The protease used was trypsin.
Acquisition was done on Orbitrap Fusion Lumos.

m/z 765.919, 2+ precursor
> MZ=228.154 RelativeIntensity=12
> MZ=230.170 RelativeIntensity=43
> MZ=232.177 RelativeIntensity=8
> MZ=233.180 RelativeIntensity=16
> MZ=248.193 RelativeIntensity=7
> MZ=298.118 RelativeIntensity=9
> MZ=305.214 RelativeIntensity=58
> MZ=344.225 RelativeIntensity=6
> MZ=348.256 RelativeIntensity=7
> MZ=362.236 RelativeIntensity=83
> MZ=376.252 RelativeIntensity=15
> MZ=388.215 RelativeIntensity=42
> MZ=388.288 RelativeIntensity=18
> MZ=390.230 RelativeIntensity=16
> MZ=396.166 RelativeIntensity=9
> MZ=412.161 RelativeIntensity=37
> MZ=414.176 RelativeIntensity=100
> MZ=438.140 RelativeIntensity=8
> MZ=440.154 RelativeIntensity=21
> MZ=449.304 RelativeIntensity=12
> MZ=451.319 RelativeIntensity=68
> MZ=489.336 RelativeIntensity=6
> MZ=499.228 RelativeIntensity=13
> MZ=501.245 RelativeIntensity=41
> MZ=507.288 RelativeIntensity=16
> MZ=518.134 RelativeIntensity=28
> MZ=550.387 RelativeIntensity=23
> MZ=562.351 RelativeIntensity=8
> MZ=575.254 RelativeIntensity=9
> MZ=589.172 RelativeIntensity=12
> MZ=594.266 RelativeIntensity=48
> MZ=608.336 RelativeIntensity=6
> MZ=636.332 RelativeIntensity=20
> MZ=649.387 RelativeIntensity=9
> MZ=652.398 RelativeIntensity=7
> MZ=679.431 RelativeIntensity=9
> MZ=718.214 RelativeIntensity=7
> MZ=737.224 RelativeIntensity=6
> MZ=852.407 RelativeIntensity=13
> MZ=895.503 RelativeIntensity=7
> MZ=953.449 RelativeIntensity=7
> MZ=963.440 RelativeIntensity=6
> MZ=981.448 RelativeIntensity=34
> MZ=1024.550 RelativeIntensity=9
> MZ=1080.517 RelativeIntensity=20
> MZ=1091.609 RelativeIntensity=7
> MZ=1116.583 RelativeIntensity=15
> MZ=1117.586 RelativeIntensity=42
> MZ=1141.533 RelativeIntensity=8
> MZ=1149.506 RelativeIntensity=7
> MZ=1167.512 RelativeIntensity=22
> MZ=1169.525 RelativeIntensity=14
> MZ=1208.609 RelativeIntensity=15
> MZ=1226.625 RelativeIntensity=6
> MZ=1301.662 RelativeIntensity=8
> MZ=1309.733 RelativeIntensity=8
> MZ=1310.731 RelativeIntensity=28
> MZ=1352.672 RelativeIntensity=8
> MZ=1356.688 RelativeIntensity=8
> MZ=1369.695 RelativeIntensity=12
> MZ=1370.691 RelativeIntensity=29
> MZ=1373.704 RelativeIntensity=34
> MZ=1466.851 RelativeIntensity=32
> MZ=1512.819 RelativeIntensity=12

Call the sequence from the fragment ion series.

A neutral mass of 1529.823 Da follows from the precursor at m/z 765.919 with charge 2+.

y-ion ladder, read starting at the C-terminus, from H2O plus a proton (19.018):
y1 451.319: +432.301 = K(+304.21)
y2 550.387: +99.068 = V
y3 679.431: +129.044 = E
y5 895.503: +216.072 = perhaps D + T, or E + S (order unknown)
y6 1024.550: +129.047 = E
The gap from the last y ion to the whole peptide (MH+) is 506.28, which corresponds to perhaps A + M, or C + V, or D + S, after taking off the terminal +304.21 (order unknown)

In the b series, reading runs from the N-terminus and begins at a proton (1.007):
b(n) 507.288: +506.281 = perhaps A + M, or C + V, or D + S, after taking off the terminal +304.21 (order unknown)
b(n) 636.332: +129.044 = E
b(n) 852.407: +216.075 = perhaps C + L/I, or D + T, or E + S (order unknown)
b(n) 981.448: +129.041 = E
b(n) 1080.517: +99.069 = V
Difference between MH+ less water and the last b ion: 432.30 = K(+304.21)

So far the sequence reads [506.281]E[216.075]EVK[+304.2071], with masses in place of the unread parts.

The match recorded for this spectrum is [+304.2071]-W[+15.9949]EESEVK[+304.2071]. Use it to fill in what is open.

[+304.2071]-W[+15.9949] weighs 506.281, for the gap of 506.281.
ES weighs 216.075, for the gap of 216.075.
Total: 1529.822 Da calculated, 1529.823 Da from the precursor.

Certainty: high, 90%
Marked peaks: 305.21: cleaved tag, 451.32: y1+, 507.29: b1+, 550.39: y2+, 608.34: a2+, 636.33: b2+, 679.43: y3+, 852.41: b4+, 895.50: y5+, 953.45: a5+, 963.44: b5-H2O+, 981.45: b5+, 1024.55: y6+, 1080.52: b6+